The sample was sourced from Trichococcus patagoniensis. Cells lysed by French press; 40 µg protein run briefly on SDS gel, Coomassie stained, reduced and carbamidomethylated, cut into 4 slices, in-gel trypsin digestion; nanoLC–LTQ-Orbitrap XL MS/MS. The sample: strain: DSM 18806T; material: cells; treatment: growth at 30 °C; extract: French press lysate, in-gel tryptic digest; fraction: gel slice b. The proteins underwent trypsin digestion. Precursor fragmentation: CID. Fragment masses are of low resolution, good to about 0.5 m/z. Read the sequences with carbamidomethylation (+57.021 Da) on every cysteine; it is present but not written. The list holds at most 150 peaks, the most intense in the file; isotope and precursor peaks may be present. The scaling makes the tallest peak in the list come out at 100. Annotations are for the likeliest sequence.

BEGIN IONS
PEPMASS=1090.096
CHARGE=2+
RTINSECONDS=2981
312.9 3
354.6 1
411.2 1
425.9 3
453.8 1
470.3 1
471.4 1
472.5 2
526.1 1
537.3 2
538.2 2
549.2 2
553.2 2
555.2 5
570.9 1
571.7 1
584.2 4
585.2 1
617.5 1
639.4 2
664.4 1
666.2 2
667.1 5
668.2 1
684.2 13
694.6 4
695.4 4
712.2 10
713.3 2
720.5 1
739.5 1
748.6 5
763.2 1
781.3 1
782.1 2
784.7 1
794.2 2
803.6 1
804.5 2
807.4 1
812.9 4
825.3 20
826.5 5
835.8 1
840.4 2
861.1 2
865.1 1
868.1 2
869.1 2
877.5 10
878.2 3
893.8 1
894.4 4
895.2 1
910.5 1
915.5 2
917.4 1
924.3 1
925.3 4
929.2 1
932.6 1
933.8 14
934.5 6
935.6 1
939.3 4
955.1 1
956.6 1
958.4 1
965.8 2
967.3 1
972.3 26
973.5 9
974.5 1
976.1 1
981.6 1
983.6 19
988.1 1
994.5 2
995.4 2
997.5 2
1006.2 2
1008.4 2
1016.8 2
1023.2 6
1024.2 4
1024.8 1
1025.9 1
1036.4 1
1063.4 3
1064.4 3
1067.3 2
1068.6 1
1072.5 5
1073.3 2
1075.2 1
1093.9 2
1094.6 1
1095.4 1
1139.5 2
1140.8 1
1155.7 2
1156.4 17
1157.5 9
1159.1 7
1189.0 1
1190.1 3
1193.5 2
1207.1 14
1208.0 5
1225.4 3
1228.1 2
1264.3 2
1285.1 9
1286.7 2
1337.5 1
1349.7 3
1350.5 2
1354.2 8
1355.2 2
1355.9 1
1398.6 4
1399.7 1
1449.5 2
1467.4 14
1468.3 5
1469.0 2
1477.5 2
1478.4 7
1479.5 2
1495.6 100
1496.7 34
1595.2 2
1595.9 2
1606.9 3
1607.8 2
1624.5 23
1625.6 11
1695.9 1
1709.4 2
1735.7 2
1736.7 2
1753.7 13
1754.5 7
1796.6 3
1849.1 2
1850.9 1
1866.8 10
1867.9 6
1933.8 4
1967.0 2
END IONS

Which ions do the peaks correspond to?
584.2 = y5; 712.2 = y6; 825.3 = y7; 972.3 = y8; 1156.4 = y10; 1398.6 = y12; 1495.6 = y13; 1624.5 = y14; 812.9 = y14 2+; 1753.7 = y15; 877.5 = y15 2+; 1866.8 = y16; 933.8 = y16 2+; 983.6 = y17 2+; 312.9 = b3; 425.9 = b4; 555.2 = b5; 684.2 = b6; 894.4 = b8; 1023.2 = b9; 1467.4 = b13; 1796.6 = b16; 1933.8 = b17; 1067.3 = y9-H2O; 1139.5 = y10-NH3; 1735.7 = y15-H2O; 667.1 = b6-NH3; 995.4 = a9; 585.2 = y5 M+1; 668.2 = b6-NH3 M+1; 713.3 = y6 M+1; 895.2 = b8 M+1; 973.5 = y8 M+1; 1024.2 = b9 M+1; 1157.5 = y10 M+1; 1399.7 = y12 M+1; 1468.3 = b13 M+1; 1496.7 = y13 M+1; 1625.6 = y14 M+1; 1754.5 = y15 M+1; 1867.9 = y16 M+1

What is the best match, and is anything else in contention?
NVVIEEPLEALFIQNSHVK (prob. 0.99)

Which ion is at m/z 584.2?
The peak at m/z 584.2 is assigned to y5, which represents the last 5 residues (NSHVK), charge 1+.